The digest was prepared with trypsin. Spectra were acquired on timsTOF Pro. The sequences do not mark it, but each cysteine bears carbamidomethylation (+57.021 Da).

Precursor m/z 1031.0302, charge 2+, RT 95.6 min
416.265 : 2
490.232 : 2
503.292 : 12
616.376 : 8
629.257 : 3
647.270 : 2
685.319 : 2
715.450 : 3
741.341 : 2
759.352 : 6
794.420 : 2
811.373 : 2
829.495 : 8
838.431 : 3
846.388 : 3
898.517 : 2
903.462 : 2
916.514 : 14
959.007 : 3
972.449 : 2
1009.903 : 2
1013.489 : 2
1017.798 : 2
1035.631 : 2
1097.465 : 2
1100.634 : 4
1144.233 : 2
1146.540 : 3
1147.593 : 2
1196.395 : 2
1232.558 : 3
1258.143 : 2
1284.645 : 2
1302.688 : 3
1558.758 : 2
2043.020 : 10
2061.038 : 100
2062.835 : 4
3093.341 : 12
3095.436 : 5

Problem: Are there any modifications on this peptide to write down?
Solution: No reportable modification.

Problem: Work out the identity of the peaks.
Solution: 416.27 (y3), 503.29 (y4), 616.38 (y5), 715.45 (y6), 741.34 (b8-H2O), 759.35 (b8), 794.42 (y15²⁺), 829.50 (y7), 846.39 (b9), 898.52 (y8-H2O), 916.51 (y8), 959.01 (y18²⁺), 1100.63 (y10), 1232.56 (b13), 1302.69 (y12), 1558.76 (b16), 2061.04 (precursor)

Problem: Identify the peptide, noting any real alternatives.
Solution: GSIESGDLSDAISNVLSQIR
Chance of being right: 99%